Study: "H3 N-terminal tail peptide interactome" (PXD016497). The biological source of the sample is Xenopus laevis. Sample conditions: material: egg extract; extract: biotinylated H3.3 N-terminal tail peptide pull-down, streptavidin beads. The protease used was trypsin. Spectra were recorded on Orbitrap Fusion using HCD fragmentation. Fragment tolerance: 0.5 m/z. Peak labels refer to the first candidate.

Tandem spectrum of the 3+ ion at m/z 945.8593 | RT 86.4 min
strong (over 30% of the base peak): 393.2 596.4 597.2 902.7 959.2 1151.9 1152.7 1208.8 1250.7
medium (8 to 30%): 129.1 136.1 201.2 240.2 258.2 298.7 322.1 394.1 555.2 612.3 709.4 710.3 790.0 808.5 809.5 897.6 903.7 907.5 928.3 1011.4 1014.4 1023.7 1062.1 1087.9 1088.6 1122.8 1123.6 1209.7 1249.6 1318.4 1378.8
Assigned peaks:
y23^2	1151.9
y6	596.4
y18^2	902.7
a4	393.2
y6 M+1	597.2
y19^2	959.2
y9	907.5
Imm-Y	136.1
y7	709.4
y26^2	1318.4
y8	808.5
y21^2	1087.9
y13	1249.6
b2	201.2
b20^2 or b10-H2O	1014.4
b3-H2O	240.2
b3	258.2
y7 M+1	710.3
y6^2	298.7
Putative peptide: VTGYLGAEQLPESLKGADVVVIPAGVPR (0.99)
Calculated monoisotopic mass: 2834.5542 Da | Intensity explained: 57% | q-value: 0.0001